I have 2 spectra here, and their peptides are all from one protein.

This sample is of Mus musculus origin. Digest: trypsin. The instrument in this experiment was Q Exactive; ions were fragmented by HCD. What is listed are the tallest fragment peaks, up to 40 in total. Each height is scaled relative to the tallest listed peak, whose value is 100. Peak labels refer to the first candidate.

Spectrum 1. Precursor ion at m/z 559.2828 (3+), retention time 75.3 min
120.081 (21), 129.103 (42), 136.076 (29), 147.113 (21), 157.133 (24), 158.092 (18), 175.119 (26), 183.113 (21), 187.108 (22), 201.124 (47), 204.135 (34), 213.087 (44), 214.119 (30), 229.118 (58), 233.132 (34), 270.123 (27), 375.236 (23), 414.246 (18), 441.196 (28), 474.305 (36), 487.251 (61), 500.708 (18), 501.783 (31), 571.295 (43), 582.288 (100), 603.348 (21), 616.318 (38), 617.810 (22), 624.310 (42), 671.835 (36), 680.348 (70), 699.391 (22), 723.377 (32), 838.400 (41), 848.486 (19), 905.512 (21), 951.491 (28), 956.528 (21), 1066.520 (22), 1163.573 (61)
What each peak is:
* 129.103 = y1-H2O
* 147.113 = y1
* 187.108 = y2-NH3
* 201.124 = a2
* 204.135 = y2
* 213.087 = internal PD
* 214.119 = internal VN
* 229.118 = b2
* 441.196 = internal PDID
* 487.251 = y5
* 582.288 = y11 2+
* 617.810 = y12 2+
* 624.310 = y6
* 723.377 = y7
* 838.400 = y8
* 951.491 = y9
* 1066.520 = y10
* 1163.573 = y11
Peptide matches:
1. LDVNAPDIDVHGPEGK [firm, 99%]

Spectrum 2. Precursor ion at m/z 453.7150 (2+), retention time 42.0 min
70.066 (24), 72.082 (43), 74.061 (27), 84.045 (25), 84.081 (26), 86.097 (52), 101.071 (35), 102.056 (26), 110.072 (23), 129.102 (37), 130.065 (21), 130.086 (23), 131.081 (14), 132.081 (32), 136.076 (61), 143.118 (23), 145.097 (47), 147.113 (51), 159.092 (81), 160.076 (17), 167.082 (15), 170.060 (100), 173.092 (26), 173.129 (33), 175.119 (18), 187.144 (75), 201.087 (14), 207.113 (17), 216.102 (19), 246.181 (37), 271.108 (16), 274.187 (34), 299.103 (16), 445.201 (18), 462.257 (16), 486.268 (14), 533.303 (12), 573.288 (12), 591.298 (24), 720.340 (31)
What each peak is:
* 72.082 = Imm-V
* 84.045 = Imm-E-H2O
* 84.081 = Imm-K-NH3
* 102.056 = Imm-E
* 129.102 = y1-H2O
* 130.086 = y1-NH3
* 147.113 = y1
* 159.092 = Imm-W
* 246.181 = y2
* 445.201 = p-NH3 2+
* 462.257 = y4
* 573.288 = y5-H2O
* 591.298 = y5
* 720.340 = y6
Peptide matches:
1. WEESEVK [firm, 99%]

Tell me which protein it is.
AHNAK nucleoprotein (Ahnak, E9Q616).